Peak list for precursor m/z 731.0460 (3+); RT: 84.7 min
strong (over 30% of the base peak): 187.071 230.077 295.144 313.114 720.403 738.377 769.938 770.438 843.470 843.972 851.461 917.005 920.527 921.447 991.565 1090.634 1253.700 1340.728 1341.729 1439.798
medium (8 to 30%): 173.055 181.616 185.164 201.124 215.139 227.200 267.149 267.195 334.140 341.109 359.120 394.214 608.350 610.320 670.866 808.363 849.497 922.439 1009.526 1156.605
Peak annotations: y5 = 608.350; y7 +QL = 849.497; y8 +A = 920.527; y9 +A = 991.565; y10 +V = 1090.634; y11 +Y = 1253.700; y12 +S = 1340.728; y12++ = 670.866; y13 +V = 1439.798; y13++ = 720.403; y14++ +V = 769.938; y15++ +F = 843.470; y16++ +F = 917.005; b2 +GD = 173.055; b3 +G = 230.077; b4 +E = 359.120; b4-H2O = 341.109; int GE = 187.071; int FF-CO = 267.149; int FF = 295.144; int GEF = 334.140; int FFV = 394.214; y14++ isotope = 770.438; y15++ isotope = 843.972; y12 isotope = 1341.729
Putative IDs: {"GDGEFFVVSYVAAQLGRTFK": "very high, 99%"}
Formula: C102H151N25O29
Theoretical neutral mass: 2190.1110 Da
Error: +2.4 ppm
Cleavages seen: 13 of 19
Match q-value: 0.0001
Measured neutral mass: 2190.116 Da

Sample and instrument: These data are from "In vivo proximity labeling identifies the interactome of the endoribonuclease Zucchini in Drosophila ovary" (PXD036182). Derived from Drosophila melanogaster. The sample: material: ovary; genotype: transgenic Zucchini-TurboID; treatment: bait: Zucchini-TurboID; extract: streptavidin-enriched biotinylated peptides. The protein sample was treated with trypsin for digestion. Spectra were recorded on Orbitrap Eclipse using HCD fragmentation.